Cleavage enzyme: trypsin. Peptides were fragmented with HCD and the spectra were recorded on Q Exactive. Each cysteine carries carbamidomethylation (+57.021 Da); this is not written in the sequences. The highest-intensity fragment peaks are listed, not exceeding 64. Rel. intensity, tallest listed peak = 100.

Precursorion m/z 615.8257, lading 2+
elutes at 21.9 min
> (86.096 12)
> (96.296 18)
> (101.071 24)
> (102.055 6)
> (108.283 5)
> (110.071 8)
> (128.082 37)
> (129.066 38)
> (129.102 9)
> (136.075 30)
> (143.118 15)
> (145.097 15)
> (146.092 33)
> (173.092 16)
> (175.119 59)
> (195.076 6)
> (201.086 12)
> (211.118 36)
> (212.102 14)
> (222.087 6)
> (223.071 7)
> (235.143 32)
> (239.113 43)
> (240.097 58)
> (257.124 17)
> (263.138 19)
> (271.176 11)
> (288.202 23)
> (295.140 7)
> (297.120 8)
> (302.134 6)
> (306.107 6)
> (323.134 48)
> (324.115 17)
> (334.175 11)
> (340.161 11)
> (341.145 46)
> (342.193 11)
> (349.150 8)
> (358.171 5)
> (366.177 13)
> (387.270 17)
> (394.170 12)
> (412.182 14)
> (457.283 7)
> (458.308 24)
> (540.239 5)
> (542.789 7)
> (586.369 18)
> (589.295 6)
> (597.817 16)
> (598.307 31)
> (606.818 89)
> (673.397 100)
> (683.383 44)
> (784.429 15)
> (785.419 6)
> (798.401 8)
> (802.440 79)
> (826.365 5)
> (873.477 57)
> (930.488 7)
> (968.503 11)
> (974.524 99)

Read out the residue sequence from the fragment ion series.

Precursor m/z 615.8257, charge 2+, neutral mass 1229.637 Da.

y ions: C-terminus first, starting mass water plus a proton (19.018):
y1 175.119: +156.101 = R
y2 288.202: +113.083 = L/I
y3 387.270: +99.068 = V
y4 458.308: +71.038 = A
y5 586.369: +128.061 = Q
y6 673.397: +87.028 = S
y7 802.440: +129.043 = E
y8 873.477: +71.037 = A
y9 974.524: +101.047 = T
Remaining mass between the last y ion and MH+: 256.12 = perhaps Q + Q

b series, read from the N-terminus, starting from a proton (1.007):
b2 257.124: +256.117 = perhaps Q + Q
b3 358.171: +101.047 = T

Putting the steps together: <256.117>TAESQAVLR. This is not a full sequence. I and L are not distinguished.

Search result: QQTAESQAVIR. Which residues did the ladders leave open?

- QQ: calculated 256.117, observed 256.117
Calculated mass 1229.636 Da; observed 1229.637 Da.

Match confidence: confident, 99%
Explained peaks:
175.119 y1+
288.202 y2+
387.270 y3+
458.308 y4+
586.369 y5+
673.397 y6+
802.440 y7+
873.477 y8+
974.524 y9+
257.124 b2+
358.171 b3+
271.176 y2-NH3+
784.429 y7-H2O+
785.419 y7-NH3+
542.789 y10-H2O++
239.113 b2-H2O+
240.097 b2-NH3+
340.161 b3-H2O+
341.145 b3-NH3+
412.182 b4-NH3+
540.239 b5-H2O+
826.365 b8-H2O+
101.071 a1+
606.818 p-H2O++
145.097 TA-CO internal
173.092 TA internal
201.086 AE internal
302.134 TAE internal
86.096 imm L/I
102.055 imm E